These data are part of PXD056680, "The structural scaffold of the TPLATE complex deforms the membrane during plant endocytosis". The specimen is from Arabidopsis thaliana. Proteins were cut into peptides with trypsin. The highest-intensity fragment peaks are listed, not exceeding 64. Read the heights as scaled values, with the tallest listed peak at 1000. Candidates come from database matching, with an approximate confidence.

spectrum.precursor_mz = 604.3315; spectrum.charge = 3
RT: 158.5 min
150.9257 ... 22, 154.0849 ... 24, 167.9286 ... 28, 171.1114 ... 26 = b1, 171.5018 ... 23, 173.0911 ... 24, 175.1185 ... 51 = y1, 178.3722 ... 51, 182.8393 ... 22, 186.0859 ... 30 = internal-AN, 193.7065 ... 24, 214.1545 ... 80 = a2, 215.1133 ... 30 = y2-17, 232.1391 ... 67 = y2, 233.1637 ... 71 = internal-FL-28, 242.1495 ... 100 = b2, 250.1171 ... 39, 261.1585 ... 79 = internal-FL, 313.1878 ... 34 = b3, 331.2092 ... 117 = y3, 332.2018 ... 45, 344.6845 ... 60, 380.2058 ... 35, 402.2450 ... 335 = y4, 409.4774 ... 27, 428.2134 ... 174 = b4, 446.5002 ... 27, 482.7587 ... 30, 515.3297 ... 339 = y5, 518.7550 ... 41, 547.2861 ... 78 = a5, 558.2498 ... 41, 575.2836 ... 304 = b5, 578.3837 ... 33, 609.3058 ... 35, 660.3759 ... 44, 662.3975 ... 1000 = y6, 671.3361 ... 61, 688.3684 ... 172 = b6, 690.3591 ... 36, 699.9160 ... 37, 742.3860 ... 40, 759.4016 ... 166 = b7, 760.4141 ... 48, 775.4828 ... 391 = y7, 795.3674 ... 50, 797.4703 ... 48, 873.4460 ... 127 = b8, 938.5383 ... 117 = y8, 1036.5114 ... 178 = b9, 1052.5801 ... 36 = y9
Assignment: [Carbamidomethyl]-LAADFLANYIFLAVGR (85%)
Modified residues: carbamidomethylation on the N-terminus
Theoretical neutral mass: 1809.9778 Da
Precursor error: -2.8 ppm
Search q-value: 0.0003
Neutral mass: 1809.973 Da
Residues the ladder does not order: none